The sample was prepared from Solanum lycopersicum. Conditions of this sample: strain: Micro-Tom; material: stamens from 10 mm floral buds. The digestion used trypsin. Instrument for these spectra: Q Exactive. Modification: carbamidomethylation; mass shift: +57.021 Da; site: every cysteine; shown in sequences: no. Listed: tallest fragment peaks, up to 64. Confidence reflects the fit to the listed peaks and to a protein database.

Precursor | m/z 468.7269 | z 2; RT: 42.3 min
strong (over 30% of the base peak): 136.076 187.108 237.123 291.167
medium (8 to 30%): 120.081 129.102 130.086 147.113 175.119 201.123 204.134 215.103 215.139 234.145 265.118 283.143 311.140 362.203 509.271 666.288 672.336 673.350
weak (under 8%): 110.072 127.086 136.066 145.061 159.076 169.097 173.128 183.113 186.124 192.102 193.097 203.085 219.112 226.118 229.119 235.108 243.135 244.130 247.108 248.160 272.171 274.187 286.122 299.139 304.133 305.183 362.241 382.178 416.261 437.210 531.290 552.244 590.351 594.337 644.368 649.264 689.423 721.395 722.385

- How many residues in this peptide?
  Peptide length = 8 residues.

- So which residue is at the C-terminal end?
  Lysine, i.e. K.

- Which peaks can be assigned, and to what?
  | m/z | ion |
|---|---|
| 147.113 | y1 |
| 204.134 | y2 |
| 291.167 | y3 |
| 362.203 | y4 |
| 509.271 | y5 |
| 672.336 | y6 |
| 265.118 | b2 |
| 129.102 | y1-18 |
| 130.086 | y1-17 |
| 186.124 | y2-18 |
| 187.108 | y2-17 |
| 247.108 | b2-18 |
| 237.123 | a2 |
| 145.061 | SG internal |
| 159.076 | AS internal |
| 219.112 | FA internal |
| 283.143 | YF-28 internal |
| 311.140 | YF internal |
| 382.178 | YFA internal |
| 120.081 | immonium F |
| 136.076 | immonium Y |

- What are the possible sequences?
  TYYFASGK
Probability correct: 99%
Competing matches: none

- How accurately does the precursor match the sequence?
  A theoretical m/z of 468.7267 puts the error at +0.4 ppm.

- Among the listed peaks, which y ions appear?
  y1, y2, y3, y4, y5 and y6.

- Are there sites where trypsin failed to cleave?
  No missed cleavages.

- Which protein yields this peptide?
  Phytocyanin domain-containing protein (LOC101244634, A0A3Q7F968), residues 110 to 117.